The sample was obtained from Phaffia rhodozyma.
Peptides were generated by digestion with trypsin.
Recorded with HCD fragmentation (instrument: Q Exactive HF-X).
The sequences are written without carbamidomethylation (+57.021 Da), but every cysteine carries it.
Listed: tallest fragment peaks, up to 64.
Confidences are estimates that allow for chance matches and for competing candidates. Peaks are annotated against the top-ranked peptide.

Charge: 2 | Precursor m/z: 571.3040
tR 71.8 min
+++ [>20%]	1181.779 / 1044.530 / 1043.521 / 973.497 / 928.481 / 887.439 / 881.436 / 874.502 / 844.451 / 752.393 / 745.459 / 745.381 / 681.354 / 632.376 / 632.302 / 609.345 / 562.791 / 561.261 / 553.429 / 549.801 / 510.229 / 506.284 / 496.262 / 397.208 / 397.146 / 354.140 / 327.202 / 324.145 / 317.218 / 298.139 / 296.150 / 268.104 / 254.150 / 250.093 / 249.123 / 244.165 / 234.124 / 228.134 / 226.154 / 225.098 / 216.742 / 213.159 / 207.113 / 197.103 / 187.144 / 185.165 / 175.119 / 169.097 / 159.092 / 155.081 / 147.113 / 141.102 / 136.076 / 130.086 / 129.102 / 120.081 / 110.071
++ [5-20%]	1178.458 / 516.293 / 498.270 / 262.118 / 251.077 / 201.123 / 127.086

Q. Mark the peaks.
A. {"147.113": "y(1)", "317.218": "y(3)", "632.376": "y(6)", "745.459": "y(7)", "874.502": "y(8)", "506.284": "y(9)^2", "268.104": "b(2)", "397.146": "b(3)", "510.229": "b(4)", "129.102": "y(1)-H2O", "130.086": "y(1)-NH3", "250.093": "b(2)-H2O", "562.791": "precursor-NH3^2", "110.071": "imm. H", "120.081": "imm. F"}

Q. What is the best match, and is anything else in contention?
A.
- [Carbamyl]-SHELPAFGIK [90%]